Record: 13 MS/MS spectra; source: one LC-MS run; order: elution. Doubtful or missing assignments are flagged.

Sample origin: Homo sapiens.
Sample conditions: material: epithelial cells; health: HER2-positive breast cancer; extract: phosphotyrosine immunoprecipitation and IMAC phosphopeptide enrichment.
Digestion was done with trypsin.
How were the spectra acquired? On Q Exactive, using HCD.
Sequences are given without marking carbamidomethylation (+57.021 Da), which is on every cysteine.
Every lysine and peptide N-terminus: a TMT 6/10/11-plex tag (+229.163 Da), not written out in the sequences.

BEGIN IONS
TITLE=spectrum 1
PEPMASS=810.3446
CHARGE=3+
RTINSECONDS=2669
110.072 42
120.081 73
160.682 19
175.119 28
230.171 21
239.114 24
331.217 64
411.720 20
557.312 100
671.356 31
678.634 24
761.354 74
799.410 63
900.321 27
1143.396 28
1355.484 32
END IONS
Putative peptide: TPENQQFPDNESEEY[Phospho]HR - confident, 98%
Interpreted peaks:
110.07 Imm-H
120.08 Imm-F
175.12 y1
230.17 tag ion
331.22 b1
557.31 b3
671.36 b4
799.41 b5
900.32 y6
1143.40 y8
1355.48 y10

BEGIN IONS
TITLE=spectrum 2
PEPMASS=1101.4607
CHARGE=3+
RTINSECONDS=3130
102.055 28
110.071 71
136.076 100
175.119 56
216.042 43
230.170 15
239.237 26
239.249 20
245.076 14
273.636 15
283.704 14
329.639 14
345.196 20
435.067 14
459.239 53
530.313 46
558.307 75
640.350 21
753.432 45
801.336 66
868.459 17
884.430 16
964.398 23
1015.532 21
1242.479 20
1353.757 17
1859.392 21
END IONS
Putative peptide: DNVY[Phospho]YYDEEGGGEEDQDFDLSQLHR - fairly confident, 90%
Interpreted peaks:
102.06 Imm-E
110.07 Imm-H
136.08 Imm-Y
175.12 y1
216.04 Imm-Y(ph)
230.17 tag ion
245.08 DE internal
345.20 b1
459.24 b2
530.31 a3
558.31 b3
640.35 y5
753.43 y6
801.34 b4
868.46 y7
964.40 b5
1015.53 y8
1242.48 b7

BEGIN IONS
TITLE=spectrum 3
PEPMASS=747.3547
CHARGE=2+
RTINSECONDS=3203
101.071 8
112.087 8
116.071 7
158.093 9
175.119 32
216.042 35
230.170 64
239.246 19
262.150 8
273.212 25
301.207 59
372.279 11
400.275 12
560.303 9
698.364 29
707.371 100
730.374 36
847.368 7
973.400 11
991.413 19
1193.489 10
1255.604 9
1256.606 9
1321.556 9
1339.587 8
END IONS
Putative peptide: AVCSTY[Phospho]LQSR - confident, 98%
Interpreted peaks:
101.07 Imm-Q
112.09 Imm-R-NH3
158.09 y1-NH3
175.12 y1
216.04 Imm-Y(ph)
230.17 tag ion
262.15 y2
273.21 a1
301.21 b1
372.28 a2
400.28 b2
560.30 b3
698.36 p-H3PO4^2+
730.37 b5-H2O
847.37 y6
973.40 b6-H2O
991.41 b6
1193.49 y9

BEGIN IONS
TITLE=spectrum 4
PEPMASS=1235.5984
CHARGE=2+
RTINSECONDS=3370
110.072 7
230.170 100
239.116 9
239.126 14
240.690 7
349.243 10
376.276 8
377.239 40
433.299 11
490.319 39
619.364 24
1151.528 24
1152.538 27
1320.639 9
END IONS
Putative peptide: FLEENSSDPTY[Phospho]TSSLGGK - doubtful, 35%; else FLEENSSDPTYTS[Phospho]SLGGK - doubtful, 15%; else FLEENSSDPTYT[Phospho]SSLGGK - doubtful, 15%; else FLEENSSDPTYTSS[Phospho]LGGK - doubtful, 10%; else something unlisted - doubtful, 25%
Localization is not certain.
Interpreted peaks (top candidate):
230.17 tag ion
349.24 a1
376.28 y1
377.24 b1
433.30 y2
490.32 b2
619.36 b3
1151.53 b8
1152.54 b8 isotope

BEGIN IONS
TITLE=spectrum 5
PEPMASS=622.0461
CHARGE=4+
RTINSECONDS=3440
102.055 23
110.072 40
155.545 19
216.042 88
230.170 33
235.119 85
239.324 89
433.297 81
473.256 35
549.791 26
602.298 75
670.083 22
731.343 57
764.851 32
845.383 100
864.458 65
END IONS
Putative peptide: NEEENIY[Phospho]SVPHDSTQGK - leaning, 70%; else NEEENIYS[Phospho]VPHDSTQGK - doubtful, 20%
Localization is not certain.
Interpreted peaks (top candidate):
102.06 Imm-E
110.07 Imm-H
216.04 Imm-Y(ph)
230.17 tag ion
235.12 PH internal
433.30 y2
473.26 b2
549.79 y8^2+
602.30 b3
731.34 b4
845.38 b5
864.46 y6

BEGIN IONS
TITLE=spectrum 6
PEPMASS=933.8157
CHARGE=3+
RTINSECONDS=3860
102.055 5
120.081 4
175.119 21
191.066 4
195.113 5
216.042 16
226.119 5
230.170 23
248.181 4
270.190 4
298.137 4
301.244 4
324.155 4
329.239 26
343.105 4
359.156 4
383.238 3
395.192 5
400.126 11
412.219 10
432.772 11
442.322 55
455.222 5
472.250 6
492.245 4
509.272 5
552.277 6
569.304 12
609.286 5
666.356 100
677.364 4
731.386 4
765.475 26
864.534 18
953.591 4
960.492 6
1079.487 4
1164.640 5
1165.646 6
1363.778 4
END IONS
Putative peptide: VLPPEVADGGVVDSGVY[Phospho]AVPPPAER - fairly confident, 90%
Interpreted peaks:
102.06 Imm-E
175.12 y1
195.11 PP internal
216.04 Imm-Y(ph)
230.17 tag ion
298.14 PAE internal
301.24 a1
324.16 PPE internal
329.24 b1
343.11 VY[Phospho] internal
359.16 VDSG internal
395.19 PPAE internal
400.13 GVY[Phospho] internal
442.32 b2
455.22 y4-NH3
472.25 y4
492.25 PPPAE internal
552.28 y5-NH3
569.30 y5
609.29 y11-H2O^2+
666.36 y6
765.48 b5
864.53 b6
1079.49 y9
1164.64 b10
1165.65 b10 isotope

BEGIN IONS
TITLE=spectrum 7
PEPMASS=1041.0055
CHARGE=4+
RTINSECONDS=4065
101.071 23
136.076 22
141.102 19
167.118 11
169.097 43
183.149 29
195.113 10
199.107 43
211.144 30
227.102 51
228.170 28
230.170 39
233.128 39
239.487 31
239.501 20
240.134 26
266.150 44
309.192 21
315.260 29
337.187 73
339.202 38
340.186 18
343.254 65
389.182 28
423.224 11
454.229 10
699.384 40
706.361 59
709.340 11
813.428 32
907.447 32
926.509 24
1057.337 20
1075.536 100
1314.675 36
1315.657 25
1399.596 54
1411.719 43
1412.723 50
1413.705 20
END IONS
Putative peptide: LPGSDNLY[Phospho]DDPYQPEITPSPLQPPAAPAPTSTTSSAR - fairly confident, 90%
Interpreted peaks:
101.07 Imm-Q
136.08 Imm-Y
141.10 PA-CO internal
167.12 PP-CO internal
169.10 PA internal
183.15 PL-CO internal
195.11 PP internal
199.11 TP internal
211.14 PL internal
227.10 PE internal
230.17 tag ion
240.13 PAA internal
266.15 PPA internal
315.26 a1
337.19 PPAA internal
339.20 PLQ internal
340.19 PEI internal
343.25 b1
389.18 PYQ internal
454.23 y9^2+
699.38 b5
706.36 y15^2+
709.34 y7
813.43 b6
907.45 y9
926.51 b7
1075.54 y11
1314.68 y14
1399.60 b10
1411.72 y15
1412.72 y15 isotope

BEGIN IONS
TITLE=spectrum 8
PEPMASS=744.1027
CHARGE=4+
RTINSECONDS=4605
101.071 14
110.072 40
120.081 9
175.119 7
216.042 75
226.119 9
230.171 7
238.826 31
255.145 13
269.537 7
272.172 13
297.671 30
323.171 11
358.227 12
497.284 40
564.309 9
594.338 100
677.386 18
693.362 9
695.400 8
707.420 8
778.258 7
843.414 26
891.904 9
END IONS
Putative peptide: QHS[Phospho]LPSSEHLGADGGLY[Phospho]QIPPQPR - doubtful, 30%; else QHSLPSS[Phospho]EHLGADGGLY[Phospho]QIPPQPR - doubtful, 25%; else QHSLPS[Phospho]SEHLGADGGLY[Phospho]QIPPQPR - doubtful, 25%; else something unlisted - doubtful, 20%
Localization is not certain.
Interpreted peaks (top candidate):
101.07 Imm-Q
110.07 Imm-H
175.12 y1
216.04 Imm-Y(ph)
226.12 PQ internal
230.17 tag ion
255.15 y2-NH3
272.17 y2
297.67 y5^2+
323.17 PPQ internal
358.23 b1
497.28 y4
564.31 b3-H3PO4
594.34 y5
707.42 y6
891.90 b15^2+

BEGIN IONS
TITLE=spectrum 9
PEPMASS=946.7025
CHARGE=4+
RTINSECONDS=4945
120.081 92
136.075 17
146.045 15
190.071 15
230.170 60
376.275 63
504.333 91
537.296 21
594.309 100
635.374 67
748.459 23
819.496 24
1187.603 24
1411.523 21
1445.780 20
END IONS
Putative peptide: IRLDETDDPDDY[Phospho]GDRESGCSFVLALMQK - doubtful, 35%; else IRLDETDDPDDYGDRESGCS[Phospho]FVLALMQK - doubtful, 15%; else IRLDETDDPDDYGDRES[Phospho]GCSFVLALMQK - doubtful, 10%; else something unlisted - tentative, 40%
Localization is not certain.
Interpreted peaks (top candidate):
120.08 Imm-F
136.08 Imm-Y
230.17 tag ion
376.28 y1
504.33 y2
594.31 b8^2+
635.37 y3
748.46 y4
819.50 y5
1187.60 b8

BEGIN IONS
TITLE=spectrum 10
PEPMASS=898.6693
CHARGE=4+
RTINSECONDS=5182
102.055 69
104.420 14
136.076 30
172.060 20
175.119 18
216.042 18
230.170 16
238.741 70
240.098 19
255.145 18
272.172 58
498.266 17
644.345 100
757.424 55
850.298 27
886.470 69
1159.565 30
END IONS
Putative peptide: VAEDLESEGLMAEEVQAVQQQEVY[Phospho]GM[Oxidation]MPR - tentative, 55%; else VAEDLESEGLMAEEVQAVQQQEVY[Phospho]GMM[Oxidation]PR - doubtful, 30%; else VAEDLESEGLM[Oxidation]AEEVQAVQQQEVY[Phospho]GMMPR - doubtful, 5%
Localization is not certain.
Interpreted peaks (top candidate):
102.06 Imm-E
136.08 Imm-Y
175.12 y1
216.04 Imm-Y(ph)
230.17 tag ion
255.15 y2-NH3
272.17 y2
644.35 b4
757.42 b5
850.30 y6
886.47 b6
1159.57 b9

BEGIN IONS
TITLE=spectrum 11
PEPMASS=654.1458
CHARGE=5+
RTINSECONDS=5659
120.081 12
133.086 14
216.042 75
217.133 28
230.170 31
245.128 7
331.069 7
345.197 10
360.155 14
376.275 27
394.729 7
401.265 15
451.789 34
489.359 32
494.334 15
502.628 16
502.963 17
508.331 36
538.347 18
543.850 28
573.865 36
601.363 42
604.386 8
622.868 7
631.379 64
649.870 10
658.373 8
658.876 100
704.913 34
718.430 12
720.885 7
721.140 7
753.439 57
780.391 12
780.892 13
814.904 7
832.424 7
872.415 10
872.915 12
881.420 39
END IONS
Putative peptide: DKVTIADDY[Phospho]SDPFDAKNDLK - confident, 98%
Interpreted peaks:
120.08 Imm-F
216.04 Imm-Y(ph)
217.13 PF-CO internal
230.17 tag ion
245.13 PF internal
331.07 Y[Phospho]S internal
345.20 b1
360.16 DPF internal
376.28 y1
401.27 b3^2+
451.79 b4^2+
489.36 y2
502.63 y9^3+
502.96 y9^3+ isotope
508.33 b5^2+
538.35 y5^2+
543.85 b6^2+
573.87 y6^2+
601.36 b7^2+
604.39 y3
622.87 y7-NH3^2+
631.38 y7^2+
649.87 b8-H2O^2+
658.37 DAKN internal
658.88 b8^2+
704.91 y8^2+
718.43 y4
753.44 y9^2+
780.39 b9^2+
780.89 b9^2+ isotope
814.90 b10-H2O^2+
872.42 b11-H2O^2+
872.92 b11-NH3^2+
881.42 b11^2+

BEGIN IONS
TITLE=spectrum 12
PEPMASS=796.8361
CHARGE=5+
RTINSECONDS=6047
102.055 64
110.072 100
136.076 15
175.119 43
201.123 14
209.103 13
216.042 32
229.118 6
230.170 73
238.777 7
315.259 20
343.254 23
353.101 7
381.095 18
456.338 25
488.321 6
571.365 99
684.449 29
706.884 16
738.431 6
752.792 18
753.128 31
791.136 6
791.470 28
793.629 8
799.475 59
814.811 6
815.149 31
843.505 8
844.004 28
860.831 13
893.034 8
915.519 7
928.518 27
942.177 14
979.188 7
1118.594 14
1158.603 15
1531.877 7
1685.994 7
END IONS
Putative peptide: LLDIDETEY[Phospho]HADGGKVPIKWMALESILR - confident, 98%
Interpreted peaks:
102.06 Imm-E
110.07 Imm-H
136.08 Imm-Y
175.12 y1
201.12 SI internal
209.10 HA internal
216.04 Imm-Y(ph)
229.12 LD internal
230.17 tag ion
315.26 a1
343.25 b1
353.10 Y[Phospho]H-CO internal
381.10 Y[Phospho]H internal
456.34 b2
488.32 y4
571.37 b3
684.45 b4
738.43 y10^2+
752.79 y16^3+
753.13 y16^3+ isotope
791.14 y17^3+
799.48 b5
814.81 y18^3+
843.51 y12^2+
893.03 y13^2+
928.52 b6
1118.59 y9
1158.60 b8
1685.99 y12

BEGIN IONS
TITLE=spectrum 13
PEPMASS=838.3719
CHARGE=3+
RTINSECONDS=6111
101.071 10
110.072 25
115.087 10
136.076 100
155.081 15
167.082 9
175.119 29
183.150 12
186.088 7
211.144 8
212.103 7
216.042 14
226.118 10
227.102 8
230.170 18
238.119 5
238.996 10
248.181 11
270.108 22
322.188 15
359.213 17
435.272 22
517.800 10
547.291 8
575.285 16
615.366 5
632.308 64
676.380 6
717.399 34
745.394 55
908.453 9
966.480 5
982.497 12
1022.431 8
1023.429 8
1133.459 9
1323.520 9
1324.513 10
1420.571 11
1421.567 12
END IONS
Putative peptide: ESEGLYGQPGDETY[Phospho]QDIFR - confident, 99%
Interpreted peaks:
101.07 Imm-Q
136.08 Imm-Y
155.08 PG internal
175.12 y1
186.09 GQ internal
216.04 Imm-Y(ph)
226.12 QP internal
230.17 tag ion
270.11 PGD internal
322.19 y2
359.21 b1
435.27 y3
547.29 a3
575.29 b3
632.31 b4
717.40 a5
745.39 b5
908.45 b6
1022.43 y7
1023.43 y7 isotope
1133.46 y8-H2O
1323.52 y10
1324.51 y10 isotope
1420.57 y11
1421.57 y11 isotope